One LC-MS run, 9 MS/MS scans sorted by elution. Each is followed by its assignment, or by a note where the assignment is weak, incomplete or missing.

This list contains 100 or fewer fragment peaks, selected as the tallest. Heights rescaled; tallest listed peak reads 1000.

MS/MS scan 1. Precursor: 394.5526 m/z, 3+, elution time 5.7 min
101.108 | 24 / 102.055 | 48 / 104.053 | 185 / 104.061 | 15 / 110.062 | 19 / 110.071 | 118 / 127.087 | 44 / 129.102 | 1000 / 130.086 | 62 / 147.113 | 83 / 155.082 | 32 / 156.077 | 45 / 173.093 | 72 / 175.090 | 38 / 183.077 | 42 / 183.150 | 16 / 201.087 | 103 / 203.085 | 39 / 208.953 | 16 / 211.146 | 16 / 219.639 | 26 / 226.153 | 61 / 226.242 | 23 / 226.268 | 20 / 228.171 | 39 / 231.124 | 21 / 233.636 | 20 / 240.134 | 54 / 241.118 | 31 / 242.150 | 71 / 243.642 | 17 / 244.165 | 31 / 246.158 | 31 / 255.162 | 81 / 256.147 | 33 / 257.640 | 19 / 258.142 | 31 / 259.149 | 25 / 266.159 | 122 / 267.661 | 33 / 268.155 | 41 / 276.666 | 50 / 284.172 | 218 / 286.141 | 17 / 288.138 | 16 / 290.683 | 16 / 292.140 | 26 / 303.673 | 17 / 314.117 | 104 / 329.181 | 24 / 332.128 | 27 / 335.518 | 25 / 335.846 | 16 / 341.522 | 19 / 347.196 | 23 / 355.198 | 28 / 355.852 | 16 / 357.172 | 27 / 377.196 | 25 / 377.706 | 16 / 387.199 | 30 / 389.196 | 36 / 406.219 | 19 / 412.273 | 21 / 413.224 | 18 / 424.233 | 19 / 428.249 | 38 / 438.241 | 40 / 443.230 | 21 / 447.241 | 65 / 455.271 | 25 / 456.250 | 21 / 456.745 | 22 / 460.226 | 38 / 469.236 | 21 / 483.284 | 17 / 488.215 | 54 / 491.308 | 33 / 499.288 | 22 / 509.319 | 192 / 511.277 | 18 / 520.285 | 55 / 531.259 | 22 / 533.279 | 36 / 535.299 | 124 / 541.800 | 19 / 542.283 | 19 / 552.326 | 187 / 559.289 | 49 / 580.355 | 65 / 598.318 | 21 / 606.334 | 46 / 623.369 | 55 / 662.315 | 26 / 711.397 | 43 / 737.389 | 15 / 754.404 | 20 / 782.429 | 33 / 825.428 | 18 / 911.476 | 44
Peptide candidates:
1. VKEAMAPK[Carbamyl]HK	0.90
Intensity explained: 57%
Source protein: Beta-casein (CSN2, P02666)
Interpreted peaks: 147.113 (y1), 284.172 (y2), 455.271 (y3), 552.326 (y4), 276.666 (y4^2), 623.369 (y5), 754.404 (y6), 377.706 (y6^2), 825.428 (y7), 413.224 (y7^2), 541.800 (y9^2), 228.171 (b2), 428.249 (b4), 559.289 (b5), 129.102 (y1-H2O), 130.086 (y1-NH3), 266.159 (y2-H2O), 438.241 (y3-NH3), 535.299 (y4-NH3), 268.155 (y4-NH3^2), 606.334 (y5-NH3), 303.673 (y5-NH3^2), 737.389 (y6-NH3), 469.236 (y8-NH3^2), 533.279 (y9-NH3^2), 211.146 (b2-NH3), 314.117 (int(EAM-H2O)), 329.181 (int(KEA)), 332.128 (int(EAM)), 406.219 (int(PK[Carbamyl]H)), 460.226 (int(KEAM)), 101.108 (Imm-K), 102.055 (Imm-E), 104.053 (Imm-M), 110.071 (Imm-H)

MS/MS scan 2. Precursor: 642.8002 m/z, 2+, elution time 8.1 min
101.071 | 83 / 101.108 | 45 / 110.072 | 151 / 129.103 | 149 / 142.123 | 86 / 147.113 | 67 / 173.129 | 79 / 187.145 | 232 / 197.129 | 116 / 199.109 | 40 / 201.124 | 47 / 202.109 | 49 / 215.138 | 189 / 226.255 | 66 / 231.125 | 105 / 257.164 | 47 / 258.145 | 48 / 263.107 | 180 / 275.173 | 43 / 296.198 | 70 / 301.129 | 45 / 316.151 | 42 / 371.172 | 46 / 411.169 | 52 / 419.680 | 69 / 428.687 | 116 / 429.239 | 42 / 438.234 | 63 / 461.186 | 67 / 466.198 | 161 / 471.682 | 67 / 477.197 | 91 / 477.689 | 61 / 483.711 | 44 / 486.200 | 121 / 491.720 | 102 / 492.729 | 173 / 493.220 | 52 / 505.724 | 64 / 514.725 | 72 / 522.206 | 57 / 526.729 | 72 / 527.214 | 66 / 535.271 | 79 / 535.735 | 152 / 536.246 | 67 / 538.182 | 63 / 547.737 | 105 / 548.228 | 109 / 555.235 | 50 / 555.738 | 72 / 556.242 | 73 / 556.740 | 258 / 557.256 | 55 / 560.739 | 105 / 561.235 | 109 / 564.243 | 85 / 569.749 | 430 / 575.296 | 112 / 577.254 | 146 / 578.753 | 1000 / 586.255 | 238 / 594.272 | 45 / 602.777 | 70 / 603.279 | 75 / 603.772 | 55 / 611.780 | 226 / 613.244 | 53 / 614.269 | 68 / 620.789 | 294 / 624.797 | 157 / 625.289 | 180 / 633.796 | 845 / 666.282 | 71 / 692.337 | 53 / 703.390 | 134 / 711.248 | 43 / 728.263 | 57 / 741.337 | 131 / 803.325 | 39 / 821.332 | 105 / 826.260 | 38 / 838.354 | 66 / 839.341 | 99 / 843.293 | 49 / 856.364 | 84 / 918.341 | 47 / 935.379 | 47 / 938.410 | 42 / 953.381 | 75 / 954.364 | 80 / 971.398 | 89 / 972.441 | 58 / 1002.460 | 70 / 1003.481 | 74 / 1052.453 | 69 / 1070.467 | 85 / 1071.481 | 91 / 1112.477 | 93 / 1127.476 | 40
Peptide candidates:
1. ITVDDKHYQK + a calcium ion in place of two protons (+37.947 Da) (site open)	0.90
Source protein: Alpha-S2-casein (CSN1S2, P02663)
Interpreted peaks: 147.113 (y1), 275.173 (y2), 438.234 (y3), 575.296 (y4), 703.390 (y5), 856.364 (y6), 428.687 (y6^2), 971.398 (y7), 486.200 (y7^2), 1070.467 (y8), 535.735 (y8^2), 586.255 (y9^2), 215.138 (b2), 429.239 (b4), 505.724 (b8^2), 569.749 (b9^2), 129.103 (y1-H2O), 257.164 (y2-H2O), 258.145 (y2-NH3), 838.354 (y6-H2O), 839.341 (y6-NH3), 419.680 (y6-H2O^2), 953.381 (y7-H2O), 954.364 (y7-NH3), 477.197 (y7-H2O^2), 477.689 (y7-NH3^2), 1052.453 (y8-H2O), 526.729 (y8-H2O^2), 527.214 (y8-NH3^2), 577.254 (y9-H2O^2), 197.129 (b2-H2O), 296.198 (b3-H2O), 560.739 (b9-H2O^2), 561.235 (b9-NH3^2), 187.145 (a2), 633.796 (prec-H2O^2), 173.129 (int(TV-CO)), 201.124 (int(TV)), 301.129 (int(HY)), 316.151 (int(TVD)), 101.071 (Imm-Q), 101.108 (Imm-K), 110.072 (Imm-H)

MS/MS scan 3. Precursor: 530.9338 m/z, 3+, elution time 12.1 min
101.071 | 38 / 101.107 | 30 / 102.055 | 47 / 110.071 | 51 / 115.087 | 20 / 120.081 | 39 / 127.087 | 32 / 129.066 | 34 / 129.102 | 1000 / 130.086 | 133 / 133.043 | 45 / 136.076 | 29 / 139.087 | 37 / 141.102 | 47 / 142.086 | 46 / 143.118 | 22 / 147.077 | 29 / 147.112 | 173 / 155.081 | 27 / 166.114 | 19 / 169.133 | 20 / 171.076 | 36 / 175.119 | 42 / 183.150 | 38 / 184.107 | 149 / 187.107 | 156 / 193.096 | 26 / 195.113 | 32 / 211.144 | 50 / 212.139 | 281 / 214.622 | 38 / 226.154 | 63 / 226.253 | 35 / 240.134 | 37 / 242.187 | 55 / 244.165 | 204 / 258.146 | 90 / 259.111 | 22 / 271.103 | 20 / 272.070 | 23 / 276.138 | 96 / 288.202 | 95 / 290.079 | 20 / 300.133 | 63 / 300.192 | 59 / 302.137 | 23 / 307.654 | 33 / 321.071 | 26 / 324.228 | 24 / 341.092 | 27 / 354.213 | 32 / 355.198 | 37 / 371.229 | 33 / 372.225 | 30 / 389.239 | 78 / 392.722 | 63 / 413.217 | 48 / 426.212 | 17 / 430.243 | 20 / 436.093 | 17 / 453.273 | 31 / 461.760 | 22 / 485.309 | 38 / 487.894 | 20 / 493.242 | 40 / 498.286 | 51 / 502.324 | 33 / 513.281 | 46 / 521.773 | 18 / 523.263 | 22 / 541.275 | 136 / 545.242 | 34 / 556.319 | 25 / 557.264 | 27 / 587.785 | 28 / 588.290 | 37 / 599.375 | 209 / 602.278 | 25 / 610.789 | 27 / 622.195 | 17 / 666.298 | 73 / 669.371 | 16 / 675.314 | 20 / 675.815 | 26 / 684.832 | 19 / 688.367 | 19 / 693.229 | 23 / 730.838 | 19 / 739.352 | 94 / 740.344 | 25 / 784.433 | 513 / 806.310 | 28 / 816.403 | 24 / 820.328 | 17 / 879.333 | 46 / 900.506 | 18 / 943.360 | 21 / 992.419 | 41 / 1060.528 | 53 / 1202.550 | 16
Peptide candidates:
1. LKEC[Carbamidomethyl]C[Carbamidomethyl]DK[Carboxymethyl]PLLEK	0.75
Interpreted peaks: 147.112 (y1), 389.239 (y3), 502.324 (y4), 599.375 (y5), 300.192 (y5^2), 900.506 (y7), 1060.528 (y8), 610.789 (y9^2), 675.314 (y10^2), 739.352 (y11^2), 493.242 (y11^3), 242.187 (b2), 371.229 (b3), 806.310 (b6), 992.419 (b7), 545.242 (b8^2), 1202.550 (b9), 129.102 (y1-H2O), 130.086 (y1-NH3), 258.146 (y2-H2O), 521.773 (y8-H2O^2), 602.278 (y9-NH3^2), 666.298 (y10-H2O^2), 730.838 (y11-NH3^2), 324.228 (int(PLL)), 436.093 (int(C[Carbamidomethyl]C[Carbamidomethyl]D)), 453.273 (int(PLLE)), 622.195 (int(C[Carbamidomethyl]C[Carbamidomethyl]DK[Carboxymethyl])), 101.107 (Imm-K), 102.055 (Imm-E), 133.043 (Imm-C(cam)), 675.815 (y10^2 13C)

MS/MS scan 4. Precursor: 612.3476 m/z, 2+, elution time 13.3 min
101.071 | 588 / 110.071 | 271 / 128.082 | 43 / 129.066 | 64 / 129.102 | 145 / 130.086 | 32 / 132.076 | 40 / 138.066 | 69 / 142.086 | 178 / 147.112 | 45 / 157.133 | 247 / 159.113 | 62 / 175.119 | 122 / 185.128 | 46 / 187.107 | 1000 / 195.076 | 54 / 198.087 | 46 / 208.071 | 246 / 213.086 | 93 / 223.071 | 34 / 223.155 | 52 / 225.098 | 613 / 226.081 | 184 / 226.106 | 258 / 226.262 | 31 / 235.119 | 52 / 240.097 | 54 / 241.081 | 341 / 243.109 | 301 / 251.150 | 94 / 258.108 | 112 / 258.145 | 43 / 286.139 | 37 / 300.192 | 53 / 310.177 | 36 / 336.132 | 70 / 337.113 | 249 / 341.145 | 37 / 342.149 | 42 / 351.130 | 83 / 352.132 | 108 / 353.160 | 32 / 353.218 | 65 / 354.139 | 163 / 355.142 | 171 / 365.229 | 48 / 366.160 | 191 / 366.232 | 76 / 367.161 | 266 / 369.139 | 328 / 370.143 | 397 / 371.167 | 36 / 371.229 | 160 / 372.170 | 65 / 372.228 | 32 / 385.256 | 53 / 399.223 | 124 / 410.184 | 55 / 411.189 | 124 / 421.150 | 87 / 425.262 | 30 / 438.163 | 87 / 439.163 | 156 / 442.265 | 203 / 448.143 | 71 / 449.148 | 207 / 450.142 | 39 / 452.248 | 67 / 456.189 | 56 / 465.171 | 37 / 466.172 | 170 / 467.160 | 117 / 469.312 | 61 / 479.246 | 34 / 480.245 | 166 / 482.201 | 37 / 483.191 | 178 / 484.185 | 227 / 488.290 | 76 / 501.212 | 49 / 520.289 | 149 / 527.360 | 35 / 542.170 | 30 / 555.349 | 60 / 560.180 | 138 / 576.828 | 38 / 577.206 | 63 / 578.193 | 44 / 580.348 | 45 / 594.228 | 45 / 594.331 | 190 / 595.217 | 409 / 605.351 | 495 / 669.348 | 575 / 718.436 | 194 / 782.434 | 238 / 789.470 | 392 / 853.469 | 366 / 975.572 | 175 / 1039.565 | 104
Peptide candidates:
1. ALK[Carboxymethyl]ALPM[Oxidation]HIR	0.65
2. ALK[Carboxymethyl]ALP[Oxidation]MHIR	0.10
The site of the modification is ambiguous.
Interpreted peaks for the first candidate: 175.119 (y1), 425.262 (y3), 669.348 (y5), 782.434 (y6), 853.469 (y7), 1039.565 (y8), 520.289 (y8^2), 576.828 (y9^2), 185.128 (b2), 371.229 (b3), 442.265 (b4), 555.349 (b5), 605.351 (y5-CH4SO), 718.436 (y6-CH4SO), 789.470 (y7-CH4SO), 975.572 (y8-CH4SO), 488.290 (y8-CH4SO^2), 353.218 (b3-H2O), 157.133 (a2), 580.348 (prec-CH4SO^2), 110.071 (Imm-H)

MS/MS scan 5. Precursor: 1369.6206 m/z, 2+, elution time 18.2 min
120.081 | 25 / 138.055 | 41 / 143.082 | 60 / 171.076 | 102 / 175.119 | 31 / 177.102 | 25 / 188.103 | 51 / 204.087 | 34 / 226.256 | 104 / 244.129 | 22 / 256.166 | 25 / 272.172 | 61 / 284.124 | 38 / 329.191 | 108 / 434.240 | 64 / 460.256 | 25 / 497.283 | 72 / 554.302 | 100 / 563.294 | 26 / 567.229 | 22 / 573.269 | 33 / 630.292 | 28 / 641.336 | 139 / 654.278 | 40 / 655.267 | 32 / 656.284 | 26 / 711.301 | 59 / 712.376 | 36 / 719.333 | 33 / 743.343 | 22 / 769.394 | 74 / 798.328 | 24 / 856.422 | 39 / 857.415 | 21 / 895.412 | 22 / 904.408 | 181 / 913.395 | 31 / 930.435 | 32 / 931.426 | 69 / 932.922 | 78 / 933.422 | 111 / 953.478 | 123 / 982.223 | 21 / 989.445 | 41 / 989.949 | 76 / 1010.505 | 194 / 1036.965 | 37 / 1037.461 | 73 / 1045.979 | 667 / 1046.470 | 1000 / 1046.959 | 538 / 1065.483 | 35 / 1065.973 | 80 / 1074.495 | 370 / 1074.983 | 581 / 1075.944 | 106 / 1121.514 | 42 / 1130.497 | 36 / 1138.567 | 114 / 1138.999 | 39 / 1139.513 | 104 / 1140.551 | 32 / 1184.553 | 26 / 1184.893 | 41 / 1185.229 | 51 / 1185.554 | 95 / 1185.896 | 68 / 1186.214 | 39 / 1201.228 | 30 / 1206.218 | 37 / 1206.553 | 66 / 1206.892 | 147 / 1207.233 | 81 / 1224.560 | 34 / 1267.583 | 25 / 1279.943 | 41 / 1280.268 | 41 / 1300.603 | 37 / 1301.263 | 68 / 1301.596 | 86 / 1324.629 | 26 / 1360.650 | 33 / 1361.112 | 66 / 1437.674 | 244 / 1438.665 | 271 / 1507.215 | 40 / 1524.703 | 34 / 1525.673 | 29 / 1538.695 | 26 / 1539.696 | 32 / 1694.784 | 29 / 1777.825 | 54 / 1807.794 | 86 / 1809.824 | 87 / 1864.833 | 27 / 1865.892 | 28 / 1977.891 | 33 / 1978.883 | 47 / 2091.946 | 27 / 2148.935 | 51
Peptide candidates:
1. GFSGLQGPPGPPGS[Phospho]PGEQGPSGASGPAGPR at M+1	0.99
Intensity explained: 30%
Source protein: Collagen alpha-1(I) chain (COL1A1, P02452)
Interpreted peaks: 175.119 (y1), 272.172 (y2), 329.191 (y3), 497.283 (y5), 554.302 (y6), 641.336 (y7), 712.376 (y8), 769.394 (y9), 856.422 (y10), 953.478 (y11), 1010.505 (y12), 1138.567 (y13), 1267.583 (y14), 1324.629 (y15), 1045.979 (y23^2), 1074.495 (y24^2), 1121.514 (y13-NH3), 1036.965 (y23-H2O^2), 1037.461 (y23-NH3^2), 1065.483 (y24-H2O^2), 1065.973 (y24-NH3^2), 573.269 (b6-NH3), 630.292 (b7-NH3), 177.102 (a2), 284.124 (int(PGE)), 120.081 (Imm-F)

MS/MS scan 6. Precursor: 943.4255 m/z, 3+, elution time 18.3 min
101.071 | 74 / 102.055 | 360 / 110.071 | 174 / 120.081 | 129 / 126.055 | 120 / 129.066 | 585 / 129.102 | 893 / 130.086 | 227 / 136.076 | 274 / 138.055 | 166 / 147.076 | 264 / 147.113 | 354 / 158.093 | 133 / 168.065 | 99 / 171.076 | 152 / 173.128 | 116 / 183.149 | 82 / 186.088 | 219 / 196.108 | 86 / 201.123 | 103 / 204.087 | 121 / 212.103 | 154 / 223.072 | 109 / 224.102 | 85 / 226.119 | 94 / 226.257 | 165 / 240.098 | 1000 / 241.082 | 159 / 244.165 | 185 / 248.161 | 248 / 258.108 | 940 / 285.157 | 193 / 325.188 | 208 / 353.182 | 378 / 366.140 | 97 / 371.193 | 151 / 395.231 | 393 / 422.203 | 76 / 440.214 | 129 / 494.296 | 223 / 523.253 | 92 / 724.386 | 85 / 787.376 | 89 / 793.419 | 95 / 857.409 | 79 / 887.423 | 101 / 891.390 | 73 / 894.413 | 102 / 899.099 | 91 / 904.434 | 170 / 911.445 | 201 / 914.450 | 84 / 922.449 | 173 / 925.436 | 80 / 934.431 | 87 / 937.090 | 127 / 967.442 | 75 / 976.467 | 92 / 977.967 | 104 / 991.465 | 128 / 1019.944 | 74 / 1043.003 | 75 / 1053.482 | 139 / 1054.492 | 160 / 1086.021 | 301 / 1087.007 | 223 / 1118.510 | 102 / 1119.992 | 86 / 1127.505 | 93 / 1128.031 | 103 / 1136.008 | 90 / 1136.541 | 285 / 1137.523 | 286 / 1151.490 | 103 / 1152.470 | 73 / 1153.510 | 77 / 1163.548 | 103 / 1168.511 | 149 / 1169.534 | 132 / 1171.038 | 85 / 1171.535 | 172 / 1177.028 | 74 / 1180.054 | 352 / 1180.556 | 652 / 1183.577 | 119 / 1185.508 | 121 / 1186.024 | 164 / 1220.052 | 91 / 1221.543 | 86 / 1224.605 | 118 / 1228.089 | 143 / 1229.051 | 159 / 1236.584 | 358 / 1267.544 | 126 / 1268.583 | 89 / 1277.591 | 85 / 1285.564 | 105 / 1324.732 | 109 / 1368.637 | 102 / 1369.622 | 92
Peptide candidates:
1. EQLSTSEENSKKTVDMES[Phospho]TEVFTK at M+1	0.95
Intensity explained: 56%
Source protein: Alpha-S2-casein (CSN1S2, P02663)
Interpreted peaks: 147.113 (y1), 248.161 (y2), 395.231 (y3), 494.296 (y4), 724.386 (y6), 891.390 (y7), 1151.490 (y9), 1185.508 (y20^2), 1229.051 (y21^2), 1285.564 (y22^2), 258.108 (b2), 371.193 (b3), 904.434 (b16^2), 129.102 (y1-H2O), 130.086 (y1-NH3), 793.419 (y7-H3PO4), 922.449 (y8-H3PO4), 1053.482 (y9-H3PO4), 1168.511 (y10-H3PO4), 1368.637 (y12-H3PO4), 977.967 (y17-H3PO4^2), 1086.021 (y19-H3PO4^2), 1136.541 (y20-H3PO4^2), 1177.028 (y20-NH3^2), 1180.054 (y21-H3PO4^2), 1220.052 (y21-H2O^2), 1236.584 (y22-H3PO4^2), 240.098 (b2-H2O), 241.082 (b2-NH3), 353.182 (b3-H2O), 440.214 (b4-H2O), 1118.510 (b20-H3PO4^2), 102.055 (a1), 937.090 (prec-H2O^3), 173.128 (int(LS-CO)), 201.123 (int(LS)), 101.071 (Imm-Q), 120.081 (Imm-F), 1054.492 (y9-H3PO4 13C), 1180.556 (y21-H3PO4^2 13C)

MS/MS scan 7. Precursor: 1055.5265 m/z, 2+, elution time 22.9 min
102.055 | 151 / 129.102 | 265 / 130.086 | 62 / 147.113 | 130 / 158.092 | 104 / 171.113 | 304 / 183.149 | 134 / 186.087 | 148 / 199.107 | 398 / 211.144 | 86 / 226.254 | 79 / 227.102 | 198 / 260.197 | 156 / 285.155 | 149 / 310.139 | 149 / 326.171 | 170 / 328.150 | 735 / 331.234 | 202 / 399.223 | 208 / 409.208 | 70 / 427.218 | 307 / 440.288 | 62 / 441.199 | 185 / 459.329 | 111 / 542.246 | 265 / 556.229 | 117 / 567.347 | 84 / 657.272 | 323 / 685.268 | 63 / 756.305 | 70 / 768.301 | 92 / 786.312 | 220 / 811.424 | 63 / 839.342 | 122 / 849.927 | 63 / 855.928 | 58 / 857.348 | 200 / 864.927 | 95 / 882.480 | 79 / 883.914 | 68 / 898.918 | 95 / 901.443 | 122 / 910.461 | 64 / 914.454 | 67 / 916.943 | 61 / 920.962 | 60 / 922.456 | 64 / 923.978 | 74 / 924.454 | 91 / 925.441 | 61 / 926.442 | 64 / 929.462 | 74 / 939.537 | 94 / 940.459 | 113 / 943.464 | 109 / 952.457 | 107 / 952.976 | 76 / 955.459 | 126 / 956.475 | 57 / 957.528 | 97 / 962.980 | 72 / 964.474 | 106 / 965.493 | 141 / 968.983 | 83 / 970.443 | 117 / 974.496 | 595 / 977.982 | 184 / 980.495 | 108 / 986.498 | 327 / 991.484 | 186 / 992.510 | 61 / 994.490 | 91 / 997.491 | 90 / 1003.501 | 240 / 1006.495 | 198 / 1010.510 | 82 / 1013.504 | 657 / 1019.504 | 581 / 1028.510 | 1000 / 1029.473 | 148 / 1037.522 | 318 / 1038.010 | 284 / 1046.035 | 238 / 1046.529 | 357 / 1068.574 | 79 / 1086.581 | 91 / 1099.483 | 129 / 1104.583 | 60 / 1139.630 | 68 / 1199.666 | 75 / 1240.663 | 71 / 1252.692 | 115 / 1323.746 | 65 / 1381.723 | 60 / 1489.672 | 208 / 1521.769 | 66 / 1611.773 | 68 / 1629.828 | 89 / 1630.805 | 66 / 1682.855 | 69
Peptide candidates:
1. TPEVDDEALEKFDK[Hex]ALK	0.45
2. TPEVDDEALEK[Hex]FDKALK	0.40
The site of the modification is ambiguous.
Source protein: Beta-lactoglobulin (LGB, P02754)
Interpreted peaks for the first candidate: 147.113 (y1), 260.197 (y2), 331.234 (y3), 956.475 (y15^2), 199.107 (b2), 328.150 (b3), 427.218 (b4), 542.246 (b5), 657.272 (b6), 786.312 (b7), 857.348 (b8), 970.443 (b9), 1099.483 (b10), 1489.672 (b13), 129.102 (y1-H2O), 130.086 (y1-NH3), 310.139 (b3-H2O), 409.208 (b4-H2O), 768.301 (b7-H2O), 839.342 (b8-H2O), 171.113 (a2), 399.223 (a4), 1046.529 (prec-H2O^2), 326.171 (int(PEV)), 441.199 (int(PEVD)), 685.268 (int(PEVDDE)), 102.055 (Imm-E)

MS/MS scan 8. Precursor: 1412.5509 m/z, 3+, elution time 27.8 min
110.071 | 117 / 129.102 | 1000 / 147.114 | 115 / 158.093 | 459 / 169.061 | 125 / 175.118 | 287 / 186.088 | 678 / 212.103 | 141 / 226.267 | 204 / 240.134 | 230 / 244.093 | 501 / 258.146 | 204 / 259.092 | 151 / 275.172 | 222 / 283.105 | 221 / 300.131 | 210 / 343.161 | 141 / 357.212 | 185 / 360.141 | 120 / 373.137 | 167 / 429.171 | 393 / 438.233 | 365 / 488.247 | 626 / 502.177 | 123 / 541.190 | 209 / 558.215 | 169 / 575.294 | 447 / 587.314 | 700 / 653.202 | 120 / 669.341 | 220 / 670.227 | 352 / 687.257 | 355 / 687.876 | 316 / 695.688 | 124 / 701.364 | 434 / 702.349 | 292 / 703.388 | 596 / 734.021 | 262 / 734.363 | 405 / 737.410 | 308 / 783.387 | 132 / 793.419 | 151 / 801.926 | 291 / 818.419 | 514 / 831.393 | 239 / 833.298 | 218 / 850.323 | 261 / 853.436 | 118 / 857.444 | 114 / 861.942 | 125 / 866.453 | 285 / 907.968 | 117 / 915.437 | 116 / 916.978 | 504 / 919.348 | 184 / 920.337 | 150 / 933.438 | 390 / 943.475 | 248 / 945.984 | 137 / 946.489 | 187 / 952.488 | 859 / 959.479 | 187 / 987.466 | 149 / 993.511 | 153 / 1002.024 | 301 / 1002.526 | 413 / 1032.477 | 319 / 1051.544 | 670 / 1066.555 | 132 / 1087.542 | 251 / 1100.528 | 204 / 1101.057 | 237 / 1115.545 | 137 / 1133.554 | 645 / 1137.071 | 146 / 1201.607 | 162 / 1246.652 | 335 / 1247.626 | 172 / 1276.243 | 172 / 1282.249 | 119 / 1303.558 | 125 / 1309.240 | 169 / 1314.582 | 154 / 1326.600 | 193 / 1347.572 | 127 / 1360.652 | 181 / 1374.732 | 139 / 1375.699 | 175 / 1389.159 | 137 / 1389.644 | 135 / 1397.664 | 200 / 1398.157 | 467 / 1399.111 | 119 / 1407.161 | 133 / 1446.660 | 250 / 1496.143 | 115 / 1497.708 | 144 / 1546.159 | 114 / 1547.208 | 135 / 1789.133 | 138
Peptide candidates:
1. NANEEEYS[Phospho]IGS[Phospho]S[Phospho]S[Phospho]EESAEVATEEVKITVDDKHYQK	0.25
2. NANEEEYSIGS[Phospho]S[Phospho]S[Phospho]EES[Phospho]AEVATEEVKITVDDKHYQK	0.20
3. NANEEEYS[Phospho]IGS[Phospho]S[Phospho]SEES[Phospho]AEVATEEVKITVDDKHYQK	0.15
4. NANEEEYS[Phospho]IGS[Phospho]SS[Phospho]EES[Phospho]AEVATEEVKITVDDKHYQK	0.15
The site of the modification is ambiguous.
Interpreted peaks for the first candidate: 147.114 (y1), 275.172 (y2), 438.233 (y3), 575.294 (y4), 703.388 (y5), 818.419 (y6), 933.438 (y7), 1133.554 (y9), 1246.652 (y10), 1374.732 (y11), 687.876 (y11^2), 737.410 (y12^2), 801.926 (y13^2), 866.453 (y14^2), 916.978 (y15^2), 952.488 (y16^2), 1002.024 (y17^2), 1066.555 (y18^2), 186.088 (b2), 300.131 (b3), 429.171 (b4), 558.215 (b5), 687.257 (b6), 850.323 (b7), 129.102 (y1-H2O), 258.146 (y2-NH3), 915.437 (y7-H2O), 1115.545 (y9-H2O), 793.419 (y13-NH3^2), 857.444 (y14-H2O^2), 907.968 (y15-H2O^2), 943.475 (y16-H2O^2), 993.511 (y17-NH3^2), 1137.071 (y20-NH3^2), 1201.607 (y21-NH3^2), 169.061 (b2-NH3), 283.105 (b3-NH3), 541.190 (b5-NH3), 670.227 (b6-NH3), 833.298 (b7-NH3), 919.348 (b8-H3PO4), 158.093 (a2), 244.093 (int(NE)), 259.092 (int(EE)), 357.212 (int(EVK)), 360.141 (int(TEE)), 373.137 (int(NEE)), 502.177 (int(NEEE)), 110.071 (Imm-H), 1002.526 (y17^2 13C)

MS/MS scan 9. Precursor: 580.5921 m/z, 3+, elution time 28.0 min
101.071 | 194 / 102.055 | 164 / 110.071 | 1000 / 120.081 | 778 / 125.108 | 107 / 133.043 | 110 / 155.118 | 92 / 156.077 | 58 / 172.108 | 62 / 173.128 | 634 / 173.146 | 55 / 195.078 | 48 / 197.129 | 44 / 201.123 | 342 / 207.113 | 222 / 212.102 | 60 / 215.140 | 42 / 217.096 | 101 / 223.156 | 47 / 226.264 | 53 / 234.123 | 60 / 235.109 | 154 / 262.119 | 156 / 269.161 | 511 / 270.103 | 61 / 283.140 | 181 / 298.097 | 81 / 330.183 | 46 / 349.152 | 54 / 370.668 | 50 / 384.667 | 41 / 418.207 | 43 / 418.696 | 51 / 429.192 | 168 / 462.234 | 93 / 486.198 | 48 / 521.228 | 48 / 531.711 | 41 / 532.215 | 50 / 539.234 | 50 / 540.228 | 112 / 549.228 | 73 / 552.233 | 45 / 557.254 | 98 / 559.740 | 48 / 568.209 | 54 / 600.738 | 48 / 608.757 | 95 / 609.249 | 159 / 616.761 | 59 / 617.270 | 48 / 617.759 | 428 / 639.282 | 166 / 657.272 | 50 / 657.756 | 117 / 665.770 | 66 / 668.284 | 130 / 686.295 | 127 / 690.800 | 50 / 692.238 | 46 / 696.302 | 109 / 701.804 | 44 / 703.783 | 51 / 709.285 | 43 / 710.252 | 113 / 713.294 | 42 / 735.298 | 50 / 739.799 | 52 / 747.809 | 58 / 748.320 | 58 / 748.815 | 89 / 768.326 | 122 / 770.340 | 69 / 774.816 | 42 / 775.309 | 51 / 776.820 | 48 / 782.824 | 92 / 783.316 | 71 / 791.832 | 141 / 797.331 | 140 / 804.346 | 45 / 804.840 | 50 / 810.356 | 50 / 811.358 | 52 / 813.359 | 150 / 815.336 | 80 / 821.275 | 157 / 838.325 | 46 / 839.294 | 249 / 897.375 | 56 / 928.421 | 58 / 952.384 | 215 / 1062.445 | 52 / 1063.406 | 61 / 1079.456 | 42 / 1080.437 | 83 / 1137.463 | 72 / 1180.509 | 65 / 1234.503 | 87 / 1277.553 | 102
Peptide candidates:
1. LSFNPTQLEEQC[Carbamidomethyl]HI + an aluminium ion in place of three protons (+23.958 Da) (site open)	0.90
Source protein: Beta-lactoglobulin (LGB, P02754)
Interpreted peaks: 269.161 (y2), 429.192 (y3), 557.254 (y4), 686.295 (y5), 839.294 (y6), 952.384 (y7), 1080.437 (y8), 201.123 (b2), 462.234 (b4), 804.840 (b13^2), 540.228 (y4-NH3), 668.284 (y5-H2O), 821.275 (y6-H2O), 1063.406 (y8-NH3), 531.711 (y8-H2O^2), 532.215 (y8-NH3^2), 330.183 (b3-H2O), 173.128 (a2), 207.113 (int(SF-CO)), 212.102 (int(NP)), 217.096 (int(SF-H2O)), 234.123 (int(FN-CO)), 235.109 (int(SF)), 262.119 (int(FN)), 270.103 (int(C[Carbamidomethyl]H-CO)), 298.097 (int(C[Carbamidomethyl]H)), 349.152 (int(SFN)), 101.071 (Imm-Q), 102.055 (Imm-E), 110.071 (Imm-H), 120.081 (Imm-F), 133.043 (Imm-C(cam))

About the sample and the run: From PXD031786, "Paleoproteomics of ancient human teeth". The sample material stems from Homo sapiens. Proteins briefly migrated on SDS-PAGE, excised as a single band, cysteines alkylated, trypsin digested; label-free shotgun LC-MS/MS on an Orbitrap Exploris 480. The sample: material: ancient tooth. Peptides were generated by digestion with trypsin. Mass spectrometer used: Orbitrap Exploris 480.